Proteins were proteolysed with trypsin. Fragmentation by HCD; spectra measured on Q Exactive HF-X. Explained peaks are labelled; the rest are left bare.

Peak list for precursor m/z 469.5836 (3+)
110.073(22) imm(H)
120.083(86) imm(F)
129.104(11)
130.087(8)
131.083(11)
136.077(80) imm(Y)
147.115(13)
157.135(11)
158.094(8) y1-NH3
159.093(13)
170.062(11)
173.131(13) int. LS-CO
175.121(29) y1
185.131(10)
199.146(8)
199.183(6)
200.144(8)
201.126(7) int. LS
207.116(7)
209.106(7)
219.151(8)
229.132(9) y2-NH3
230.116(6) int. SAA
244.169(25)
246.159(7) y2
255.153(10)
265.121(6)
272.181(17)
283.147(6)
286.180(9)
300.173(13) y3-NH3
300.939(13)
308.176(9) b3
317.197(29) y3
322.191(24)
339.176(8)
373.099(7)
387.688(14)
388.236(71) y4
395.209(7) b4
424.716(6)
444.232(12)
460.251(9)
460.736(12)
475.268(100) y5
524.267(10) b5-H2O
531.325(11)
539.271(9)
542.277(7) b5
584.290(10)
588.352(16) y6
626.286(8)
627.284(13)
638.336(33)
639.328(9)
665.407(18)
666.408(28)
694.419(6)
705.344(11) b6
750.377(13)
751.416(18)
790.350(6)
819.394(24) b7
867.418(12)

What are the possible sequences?
GIHSFYNLSAAAR
P(correct): 99%
Next best: none